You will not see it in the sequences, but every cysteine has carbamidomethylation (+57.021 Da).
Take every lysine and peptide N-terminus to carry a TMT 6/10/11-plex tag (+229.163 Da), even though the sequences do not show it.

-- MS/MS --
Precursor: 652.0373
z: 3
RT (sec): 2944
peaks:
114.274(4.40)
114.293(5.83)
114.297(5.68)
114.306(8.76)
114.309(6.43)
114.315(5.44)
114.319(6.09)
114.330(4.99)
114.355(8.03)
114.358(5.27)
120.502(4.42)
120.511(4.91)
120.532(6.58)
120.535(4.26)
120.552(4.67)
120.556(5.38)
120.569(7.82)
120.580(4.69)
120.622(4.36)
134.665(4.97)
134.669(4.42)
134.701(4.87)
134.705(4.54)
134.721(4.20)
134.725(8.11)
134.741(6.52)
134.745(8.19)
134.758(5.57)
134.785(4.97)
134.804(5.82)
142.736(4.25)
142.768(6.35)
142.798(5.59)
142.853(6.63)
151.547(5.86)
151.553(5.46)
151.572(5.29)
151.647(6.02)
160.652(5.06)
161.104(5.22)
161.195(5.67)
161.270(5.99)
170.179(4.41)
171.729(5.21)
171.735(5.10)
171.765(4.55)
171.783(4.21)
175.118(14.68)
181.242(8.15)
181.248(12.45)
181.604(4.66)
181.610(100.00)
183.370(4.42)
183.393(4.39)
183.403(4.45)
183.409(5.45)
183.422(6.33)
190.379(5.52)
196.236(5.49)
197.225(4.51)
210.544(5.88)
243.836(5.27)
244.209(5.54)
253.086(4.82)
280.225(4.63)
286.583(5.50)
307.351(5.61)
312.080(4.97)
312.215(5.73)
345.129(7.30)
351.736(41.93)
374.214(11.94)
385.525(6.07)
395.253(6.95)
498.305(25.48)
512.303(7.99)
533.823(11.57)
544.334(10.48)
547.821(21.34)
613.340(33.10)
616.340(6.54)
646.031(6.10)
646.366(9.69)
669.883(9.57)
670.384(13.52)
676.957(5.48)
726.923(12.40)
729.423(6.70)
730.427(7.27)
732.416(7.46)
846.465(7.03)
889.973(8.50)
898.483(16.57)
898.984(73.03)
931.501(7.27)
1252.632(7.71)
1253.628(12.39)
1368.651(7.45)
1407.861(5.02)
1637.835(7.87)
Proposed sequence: KDSSFAMLLEAQR
Assignment confidence: almost certain
Elemental formula: C80[13C]8H146N20[15N]2O25S | Calculated mass: 1953.0759 Da | Mass error: +7.2 ppm | Bond coverage: 8 of 12 | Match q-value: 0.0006 | From protein: Glutathione synthetase (gshB, P58578) | Position in protein: 18-30 | Residues whose order the peaks leave open: K1-D2, S4-F5, L9-E10, A11-Q12
Fragment ions:
175.118: y1
351.736: b2 2+
374.214: y3
395.253: b3 2+
512.303: b5 2+
547.821: b6 2+
613.340: b7 2+
616.340: y5
646.031: precursor-H2O 3+
646.366: precursor-NH3 3+
669.883: b8 2+
670.384: b8 2+ M+1
729.423: y6
931.501: y8
1252.632: y11

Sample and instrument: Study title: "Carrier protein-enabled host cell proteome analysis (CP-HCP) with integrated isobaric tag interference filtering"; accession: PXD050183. The biological source of the sample is Escherichia coli. DH5-alpha E. coli grown in LB, lysed, trypsin-digested, TMT-labelled and multiplexed with varying carrier proteome and BSA; analysed on Orbitrap Fusion by data-dependent MS2 or SPS-MS3 with real-time search. Experimental condition: strain: DH5-alpha; material: cell lysate digest; medium: LB broth. Proteins were proteolysed with trypsin. Note that the data were acquired on Orbitrap Fusion with HCD fragmentation.